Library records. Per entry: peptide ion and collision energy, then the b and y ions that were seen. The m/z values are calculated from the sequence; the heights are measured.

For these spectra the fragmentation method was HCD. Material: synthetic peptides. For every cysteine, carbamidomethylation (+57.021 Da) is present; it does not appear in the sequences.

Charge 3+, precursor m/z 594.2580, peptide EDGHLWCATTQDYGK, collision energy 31
BEGIN PEAKS
147.113:36 [y1]
204.134:30 [y2]
245.077:10 [b2]
302.098:4 [b3]
356.169:10 [y6++]
367.198:60 [y3]
439.157:12 [b4]
449.679:9 [b7++]
552.241:30 [b5]
610.283:46 [y5]
711.331:100 [y6]
738.321:29 [b6]
768.849:12 [y13++]
789.320:23 [b13++]
812.378:81 [y7]
826.362:8 [y14++]
883.416:37 [y8]
898.351:15 [b7]
969.388:9 [b8]
1043.446:9 [y9]
END PEAKS

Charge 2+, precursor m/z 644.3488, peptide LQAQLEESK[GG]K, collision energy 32
BEGIN PEAKS
147.113:4 [y1]
242.150:59 [b2]
313.187:20 [b3]
389.251:10 [y2]
441.246:6 [b4]
476.283:18 [y3]
523.777:2 [y8++]
554.330:2 [b5]
587.807:3 [y9++]
605.325:18 [y4]
734.368:32 [y5]
847.452:42 [y6]
975.511:19 [y7]
1046.548:100 [y8]
1174.606:3 [y9]
END PEAKS

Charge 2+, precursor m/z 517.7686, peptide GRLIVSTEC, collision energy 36
BEGIN PEAKS
179.048:100 [y1]
214.130:6 [b2]
308.091:4 [y2]
327.214:6 [b3]
440.298:26 [b4]
539.366:26 [b5]
626.398:12 [b6]
727.446:13 [b7]
856.489:23 [b8]
END PEAKS

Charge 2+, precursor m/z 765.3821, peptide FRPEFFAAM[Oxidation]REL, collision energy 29
BEGIN PEAKS
132.102:4 [y1]
304.177:100 [b2]
401.230:4 [b3]
417.246:8 [y3]
448.227:4 [b7++]
483.745:4 [b8++]
530.272:29 [b4]
557.263:4 [b9++]
613.797:30 [y10++]
635.318:32 [y5]
677.341:57 [b5]
691.848:5 [y11++]
699.835:29 [b11++]
706.355:9 [y6]
824.409:9 [b6]
853.424:7 [y7]
895.446:18 [b7]
966.483:21 [b8]
1000.492:21 [y8]
1113.519:8 [b9]
1226.587:74 [y10]
END PEAKS

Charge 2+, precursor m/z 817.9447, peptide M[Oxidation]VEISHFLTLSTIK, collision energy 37
BEGIN PEAKS
147.113:72 [y1]
247.111:94 [b2]
260.197:40 [y2]
361.245:20 [y3]
376.154:100 [b3]
430.702:8 [b7++]
448.277:29 [y4]
487.244:7 [b8++]
489.238:7 [b4]
530.313:12 [y9++]
537.768:8 [b9++]
561.361:15 [y5]
573.830:11 [y10++]
576.270:9 [b5]
662.408:27 [y6]
694.893:10 [y12++]
713.329:14 [b6]
775.492:30 [y7]
860.397:17 [b7]
922.561:39 [y8]
973.481:21 [b8]
1059.620:26 [y9]
1074.529:15 [b9]
1146.652:42 [y10]
1187.613:5 [b10]
1259.736:16 [y11]
1388.778:17 [y12]
END PEAKS

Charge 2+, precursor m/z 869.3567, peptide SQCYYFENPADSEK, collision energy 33
BEGIN PEAKS
147.113:7 [y1]
216.098:76 [b2]
276.155:4 [y2]
363.187:22 [y3]
376.129:60 [b3]
478.214:20 [y4]
539.192:7 [b4]
549.251:5 [y5]
646.304:100 [y6]
702.255:3 [b5]
760.347:42 [y7]
849.324:1 [b6]
889.390:34 [y8]
1036.458:69 [y9]
1199.521:58 [y10]
1362.585:27 [y11]
1522.615:18 [y12]
END PEAKS

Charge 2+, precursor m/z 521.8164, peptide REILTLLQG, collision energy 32
BEGIN PEAKS
204.098:21 [y2]
307.187:2 [b5++]
317.182:4 [y3]
363.729:1 [b6++]
399.235:2 [b3]
512.319:33 [b4]
613.367:30 [b5]
726.451:100 [b6]
839.535:59 [b7]
END PEAKS

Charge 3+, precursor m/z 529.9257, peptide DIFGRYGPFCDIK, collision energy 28
BEGIN PEAKS
147.113:3 [y1]
229.118:8 [b2]
260.197:10 [y2]
535.254:1 [y4]
606.795:16 [y10++]
680.329:100 [y11++]
1213.546:2 [b10]
END PEAKS